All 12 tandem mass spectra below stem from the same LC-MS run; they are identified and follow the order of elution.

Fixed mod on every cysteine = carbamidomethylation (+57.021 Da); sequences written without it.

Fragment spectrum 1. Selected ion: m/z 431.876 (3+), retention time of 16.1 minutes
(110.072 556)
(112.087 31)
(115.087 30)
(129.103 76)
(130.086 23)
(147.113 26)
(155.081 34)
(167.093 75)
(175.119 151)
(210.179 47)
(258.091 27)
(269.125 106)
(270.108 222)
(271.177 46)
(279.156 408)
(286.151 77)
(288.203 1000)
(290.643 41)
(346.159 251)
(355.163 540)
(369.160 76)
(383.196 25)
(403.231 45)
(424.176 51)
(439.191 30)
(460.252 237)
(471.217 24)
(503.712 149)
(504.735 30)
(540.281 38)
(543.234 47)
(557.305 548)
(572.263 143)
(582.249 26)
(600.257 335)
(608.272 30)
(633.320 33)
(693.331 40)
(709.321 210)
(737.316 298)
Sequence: ERPCGHPGDIR - very strong, 99%
Assignments: y1 (175.119); y2 (288.203); y3 (403.231); y4 (460.252); y5 (557.305); y5 2+ (279.156); y9 2+ (504.735); b2 (286.151); b4 (543.234); b5 (600.257); b6 (737.316); b6 2+ (369.160); b9 2+ (503.712); y2-NH3 (271.177); y5-NH3 (540.281); b2-NH3 (269.125); b5-H2O (582.249); a5 (572.263); a6 (709.321); int(PG) (155.081); int(PC) (258.091); int(PGD) (270.108); int(PGDI) (383.196); int(RPCG) (471.217); Imm-H (110.072); Imm-R-NH3 (112.087)

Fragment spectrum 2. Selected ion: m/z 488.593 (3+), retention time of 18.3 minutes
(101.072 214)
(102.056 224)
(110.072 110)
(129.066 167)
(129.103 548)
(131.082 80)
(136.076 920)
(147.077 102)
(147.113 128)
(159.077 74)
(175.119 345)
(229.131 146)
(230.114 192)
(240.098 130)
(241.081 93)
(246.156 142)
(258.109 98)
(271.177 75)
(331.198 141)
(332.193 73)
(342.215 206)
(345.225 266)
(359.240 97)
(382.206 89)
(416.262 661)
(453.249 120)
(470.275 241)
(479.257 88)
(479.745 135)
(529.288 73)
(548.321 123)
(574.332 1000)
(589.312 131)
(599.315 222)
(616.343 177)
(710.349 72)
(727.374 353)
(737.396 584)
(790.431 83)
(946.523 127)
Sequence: KAAAQEQYSAAVAR - very strong, 99%
Assignments: y1 (175.119); y2 (246.156); y3 (345.225); y4 (416.262); y6 (574.332); y7 (737.396); b3 (271.177); b4 (342.215); b5 (470.275); b6 (599.315); b7 (727.374); y2-NH3 (229.131); b5-NH3 (453.249); b7-NH3 (710.349); int(SA-CO) (131.082); int(SA) (159.077); int(SAA) (230.114); int(QE-H2O) (240.098); int(QE) (258.109); Imm-Q (101.072); Imm-E (102.056); Imm-Y (136.076)

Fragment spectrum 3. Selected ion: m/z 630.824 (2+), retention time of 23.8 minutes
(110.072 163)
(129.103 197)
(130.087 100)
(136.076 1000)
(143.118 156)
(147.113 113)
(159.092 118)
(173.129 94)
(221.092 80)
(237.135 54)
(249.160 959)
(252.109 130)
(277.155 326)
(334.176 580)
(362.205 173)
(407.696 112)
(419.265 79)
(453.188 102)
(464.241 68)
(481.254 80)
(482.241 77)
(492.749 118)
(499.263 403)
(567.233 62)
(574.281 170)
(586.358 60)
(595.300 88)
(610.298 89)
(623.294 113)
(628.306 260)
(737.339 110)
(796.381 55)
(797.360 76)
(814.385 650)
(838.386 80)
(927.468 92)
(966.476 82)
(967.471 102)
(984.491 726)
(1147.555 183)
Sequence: IYGIWEHNTK - very strong, 99%
Assignments: y1 (147.113); y3 (362.205); y4 (499.263); y5 (628.306); y6 (814.385); y6 2+ (407.696); y7 (927.468); y7 2+ (464.241); y8 (984.491); y8 2+ (492.749); y9 (1147.555); y9 2+ (574.281); b2 (277.155); b3 (334.176); y1-H2O (129.103); y1-NH3 (130.087); y4-H2O (481.254); y4-NH3 (482.241); y5-H2O (610.298); y6-H2O (796.381); y6-NH3 (797.360); y8-H2O (966.476); y8-NH3 (967.471); a2 (249.160); int(YG) (221.092); int(HN) (252.109); int(WEH) (453.188); int(WEHN) (567.233); Imm-H (110.072); Imm-Y (136.076); Imm-W (159.092)

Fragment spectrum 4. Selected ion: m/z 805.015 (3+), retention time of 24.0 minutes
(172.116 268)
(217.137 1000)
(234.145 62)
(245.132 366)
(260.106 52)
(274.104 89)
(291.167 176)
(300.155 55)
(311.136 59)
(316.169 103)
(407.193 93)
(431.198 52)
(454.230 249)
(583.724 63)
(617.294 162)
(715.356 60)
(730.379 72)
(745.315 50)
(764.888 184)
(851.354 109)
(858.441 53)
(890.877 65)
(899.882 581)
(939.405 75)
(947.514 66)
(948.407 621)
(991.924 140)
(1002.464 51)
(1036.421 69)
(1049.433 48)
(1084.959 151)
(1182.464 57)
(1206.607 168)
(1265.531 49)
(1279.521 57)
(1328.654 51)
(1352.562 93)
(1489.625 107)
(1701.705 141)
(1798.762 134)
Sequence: MLADSPPPDHSCCSGALYYGSK - very strong, 99%
Assignments: y2 (234.145); y3 (291.167); y4 (454.230); y5 (617.294); y6 (730.379); y8 (858.441); y11 (1265.531); y12 (1352.562); y13 (1489.625); y13 2+ (745.315); y15 (1701.705); y15 2+ (851.354); y16 (1798.762); y16 2+ (899.882); y17 2+ (948.407); y18 2+ (991.924); y19 2+ (1049.433); y20 2+ (1084.959); b2 (245.132); b3 (316.169); b4 (431.198); y16-H2O 2+ (890.877); y17-H2O 2+ (939.405); a2 (217.137); int(ADS) (274.104); int(LAD) (300.155); int(PPPD) (407.193)

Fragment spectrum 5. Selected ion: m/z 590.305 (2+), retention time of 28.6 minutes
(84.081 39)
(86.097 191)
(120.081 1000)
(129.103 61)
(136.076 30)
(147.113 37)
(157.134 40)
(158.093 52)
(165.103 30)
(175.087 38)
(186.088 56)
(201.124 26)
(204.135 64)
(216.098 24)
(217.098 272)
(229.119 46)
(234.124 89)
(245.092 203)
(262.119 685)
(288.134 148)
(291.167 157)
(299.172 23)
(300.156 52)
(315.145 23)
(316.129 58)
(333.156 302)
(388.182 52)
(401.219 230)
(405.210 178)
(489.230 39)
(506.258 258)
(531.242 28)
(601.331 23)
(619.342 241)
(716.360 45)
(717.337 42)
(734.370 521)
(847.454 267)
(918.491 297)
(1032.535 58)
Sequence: FNALDLTNSGK - very strong, 99%
Assignments: y1 (147.113); y2 (204.135); y3 (291.167); y4 (405.210); y5 (506.258); y6 (619.342); y7 (734.370); y8 (847.454); y9 (918.491); y10 (1032.535); b2 (262.119); b3 (333.156); y1-H2O (129.103); y4-NH3 (388.182); y5-NH3 (489.230); y6-H2O (601.331); y7-H2O (716.360); y7-NH3 (717.337); b2-NH3 (245.092); b3-H2O (315.145); b3-NH3 (316.129); a2 (234.124); int(NA-CO) (158.093); int(NA) (186.088); int(LD-CO) (201.124); int(TN) (216.098); int(LD) (229.119); int(NAL) (299.172); int(ALD) (300.156); Imm-K-NH3 (84.081); Imm-L/I (86.097); Imm-F (120.081)

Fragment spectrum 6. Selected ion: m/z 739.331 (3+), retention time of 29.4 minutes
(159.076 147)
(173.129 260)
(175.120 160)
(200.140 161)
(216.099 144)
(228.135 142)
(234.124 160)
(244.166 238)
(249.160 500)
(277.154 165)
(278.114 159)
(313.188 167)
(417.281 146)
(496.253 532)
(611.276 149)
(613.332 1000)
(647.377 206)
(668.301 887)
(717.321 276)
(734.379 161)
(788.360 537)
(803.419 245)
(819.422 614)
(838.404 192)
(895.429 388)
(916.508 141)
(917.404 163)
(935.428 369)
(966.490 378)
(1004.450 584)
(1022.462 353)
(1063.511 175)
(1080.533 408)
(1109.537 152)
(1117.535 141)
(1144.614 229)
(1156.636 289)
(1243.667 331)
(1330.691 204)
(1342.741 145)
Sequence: YIYNYEAESSTGVAGDSFSR - strong, 90%
Assignments: y1 (175.120); y4 (496.253); y5 (611.276); y6 (668.301); y8 (838.404); y9 (895.429); b2 (277.154); b5 (717.321); b7 (917.404); a2 (249.160); int(GVA) (228.135)

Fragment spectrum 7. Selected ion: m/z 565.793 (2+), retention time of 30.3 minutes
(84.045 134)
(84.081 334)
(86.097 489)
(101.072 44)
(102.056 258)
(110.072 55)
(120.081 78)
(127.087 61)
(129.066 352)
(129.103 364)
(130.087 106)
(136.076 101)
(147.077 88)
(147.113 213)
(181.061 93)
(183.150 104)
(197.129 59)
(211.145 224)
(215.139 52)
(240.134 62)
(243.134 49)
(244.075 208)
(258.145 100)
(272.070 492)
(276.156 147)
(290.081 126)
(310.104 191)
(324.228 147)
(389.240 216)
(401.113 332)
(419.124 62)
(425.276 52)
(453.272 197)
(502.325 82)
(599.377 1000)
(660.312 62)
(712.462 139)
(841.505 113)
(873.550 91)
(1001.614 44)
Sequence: ECEIPLLEK - very strong, 99%
Assignments: y1 (147.113); y2 (276.156); y3 (389.240); y4 (502.325); y5 (599.377); y6 (712.462); y7 (841.505); b2 (290.081); b3 (419.124); y1-H2O (129.103); y1-NH3 (130.087); y2-H2O (258.145); b2-H2O (272.070); b3-H2O (401.113); a1 (102.056); int(IP-CO) (183.150); int(IP) (211.145); int(EI-CO) (215.139); int(EI) (243.134); int(IPL) (324.228); int(EIPL) (453.272); Imm-E-H2O (84.045); Imm-K-NH3 (84.081); Imm-L/I (86.097)

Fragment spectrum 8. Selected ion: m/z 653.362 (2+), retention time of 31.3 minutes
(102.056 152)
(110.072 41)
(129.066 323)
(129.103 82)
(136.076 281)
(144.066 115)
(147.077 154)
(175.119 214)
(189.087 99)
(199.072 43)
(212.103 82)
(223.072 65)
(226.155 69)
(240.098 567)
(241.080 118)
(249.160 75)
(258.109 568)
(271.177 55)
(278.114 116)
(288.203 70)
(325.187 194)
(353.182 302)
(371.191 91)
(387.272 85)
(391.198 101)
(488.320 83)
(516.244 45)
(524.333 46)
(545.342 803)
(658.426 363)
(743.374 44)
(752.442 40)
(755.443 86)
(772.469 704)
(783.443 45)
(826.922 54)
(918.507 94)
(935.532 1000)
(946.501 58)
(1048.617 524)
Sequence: EQIYNIGTVLR - very strong, 99%
Assignments: y1 (175.119); y2 (288.203); y3 (387.272); y4 (488.320); y5 (545.342); y6 (658.426); y7 (772.469); y8 (935.532); y9 (1048.617); b2 (258.109); b3 (371.191); y2-NH3 (271.177); y7-NH3 (755.443); y8-NH3 (918.507); b2-H2O (240.098); b2-NH3 (241.080); b3-H2O (353.182); b4-H2O (516.244); b6-H2O (743.374); a1 (102.056); int(YN) (278.114); int(IYN) (391.198); Imm-Y (136.076)

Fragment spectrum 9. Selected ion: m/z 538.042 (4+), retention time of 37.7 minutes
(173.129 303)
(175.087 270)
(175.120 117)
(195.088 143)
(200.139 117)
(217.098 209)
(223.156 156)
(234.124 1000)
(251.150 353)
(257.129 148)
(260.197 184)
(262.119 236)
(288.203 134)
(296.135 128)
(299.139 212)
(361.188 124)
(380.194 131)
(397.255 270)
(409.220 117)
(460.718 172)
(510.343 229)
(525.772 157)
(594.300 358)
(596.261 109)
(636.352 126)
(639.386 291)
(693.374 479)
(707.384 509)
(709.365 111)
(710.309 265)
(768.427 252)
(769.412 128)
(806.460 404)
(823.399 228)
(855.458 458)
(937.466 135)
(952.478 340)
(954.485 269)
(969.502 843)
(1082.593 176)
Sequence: NFVASHIANILNSEELHIK - very strong, 99%
Assignments: y2 (260.197); y3 (397.255); y4 (510.343); y5 (639.386); y6 (768.427); y7 (855.458); y8 (969.502); y9 (1082.593); b2 (262.119); b3 (361.188); b7 (769.412); b9 (954.485); y8-NH3 (952.478); b8-NH3 (823.399); b9-NH3 (937.466); b10-NH3 2+ (525.772); a2 (234.124); int(HI-CO) (223.156); int(HI) (251.150); int(ASH) (296.135); int(ELH) (380.194); int(ASHI) (409.220)

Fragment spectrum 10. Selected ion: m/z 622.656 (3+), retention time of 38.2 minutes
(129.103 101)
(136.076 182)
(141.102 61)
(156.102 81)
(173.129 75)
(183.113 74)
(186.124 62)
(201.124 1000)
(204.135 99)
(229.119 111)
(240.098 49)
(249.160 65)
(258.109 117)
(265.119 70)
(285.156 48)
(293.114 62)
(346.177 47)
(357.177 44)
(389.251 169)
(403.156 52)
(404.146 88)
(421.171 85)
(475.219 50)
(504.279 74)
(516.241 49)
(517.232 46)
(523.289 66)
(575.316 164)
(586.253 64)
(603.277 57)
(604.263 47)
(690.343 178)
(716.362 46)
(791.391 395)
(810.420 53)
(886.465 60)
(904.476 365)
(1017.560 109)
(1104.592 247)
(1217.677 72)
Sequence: DIQEYLSILTDADGKGK - very strong, 99%
Assignments: y2 (204.135); y4 (389.251); y5 (504.279); y6 (575.316); y7 (690.343); y8 (791.391); y9 (904.476); y10 (1017.560); y11 (1104.592); y12 (1217.677); b2 (229.119); b3 (357.177); y1-H2O (129.103); y2-H2O (186.124); y9-H2O (886.465); y15-H2O 2+ (810.420); a2 (201.124); int(QE-H2O) (240.098); int(QE) (258.109); int(EY-CO) (265.119); int(EY) (293.114); int(QEY) (421.171); Imm-Y (136.076)

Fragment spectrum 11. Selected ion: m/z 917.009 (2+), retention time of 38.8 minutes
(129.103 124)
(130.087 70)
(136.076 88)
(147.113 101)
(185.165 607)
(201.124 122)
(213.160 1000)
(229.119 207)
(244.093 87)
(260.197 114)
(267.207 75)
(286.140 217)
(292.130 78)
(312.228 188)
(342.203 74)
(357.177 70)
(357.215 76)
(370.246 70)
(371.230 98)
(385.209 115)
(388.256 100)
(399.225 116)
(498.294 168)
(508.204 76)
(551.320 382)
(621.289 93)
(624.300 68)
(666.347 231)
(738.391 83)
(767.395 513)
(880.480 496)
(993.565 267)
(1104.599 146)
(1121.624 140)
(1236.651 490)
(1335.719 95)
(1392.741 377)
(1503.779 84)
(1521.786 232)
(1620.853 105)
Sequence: VLVEGVDQLLTDYQIK - very strong, 99%
Assignments: y1 (147.113); y2 (260.197); y3 (388.256); y4 (551.320); y5 (666.347); y6 (767.395); y7 (880.480); y8 (993.565); y9 (1121.624); y10 (1236.651); y11 (1335.719); y12 (1392.741); y13 (1521.786); y14 (1620.853); b2 (213.160); b3 (312.228); b5 (498.294); y1-H2O (129.103); y1-NH3 (130.087); y3-H2O (370.246); y3-NH3 (371.230); y9-NH3 (1104.599); y13-H2O (1503.779); a2 (185.165); int(VE-CO) (201.124); int(VE) (229.119); int(DQ) (244.093); int(VEG) (286.140); int(YQ) (292.130); int(LVE) (342.203); int(DQL) (357.177); int(VEGV) (385.209); int(LVEG) (399.225); int(TDYQ) (508.204); Imm-Y (136.076)

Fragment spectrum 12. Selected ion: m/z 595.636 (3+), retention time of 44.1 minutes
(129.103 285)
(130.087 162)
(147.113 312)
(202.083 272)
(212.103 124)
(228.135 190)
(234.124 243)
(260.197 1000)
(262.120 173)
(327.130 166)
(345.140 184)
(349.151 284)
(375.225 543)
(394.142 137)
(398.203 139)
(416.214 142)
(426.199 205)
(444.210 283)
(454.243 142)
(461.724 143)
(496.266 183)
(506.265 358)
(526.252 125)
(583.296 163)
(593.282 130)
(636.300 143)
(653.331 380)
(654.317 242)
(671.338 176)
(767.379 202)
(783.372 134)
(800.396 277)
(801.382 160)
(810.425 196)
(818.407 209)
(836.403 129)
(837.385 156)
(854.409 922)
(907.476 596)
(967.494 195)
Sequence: AGTDVINFLSNFMDLK - very strong, 99%
Assignments: y1 (147.113); y2 (260.197); y3 (375.225); y4 (506.265); y5 (653.331); y6 (767.379); y7 (854.409); y8 (967.494); b4 (345.140); b5 (444.210); b7 (671.338); b8 (818.407); y1-H2O (129.103); y1-NH3 (130.087); y7-H2O (836.403); y7-NH3 (837.385); b3-H2O (212.103); b4-H2O (327.130); b5-H2O (426.199); b7-NH3 (654.317); b8-H2O (800.396); b8-NH3 (801.382); a5 (416.214); int(SN) (202.083); int(IN) (228.135); int(NF-CO) (234.124); int(NF) (262.120); int(SNF) (349.151); int(FMD) (394.142)

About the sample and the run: Organism(s): Ursus arctos arctos. Plasma proteomics of wild subadult Scandinavian brown bears sampled during hibernation (winter) and in the active state (summer). Paired winter and summer samples from the same bears allow identification of proteins linked to hibernation physiology. Digestion enzyme: trypsin. Fragmentation by HCD; spectra measured on Q Exactive HF.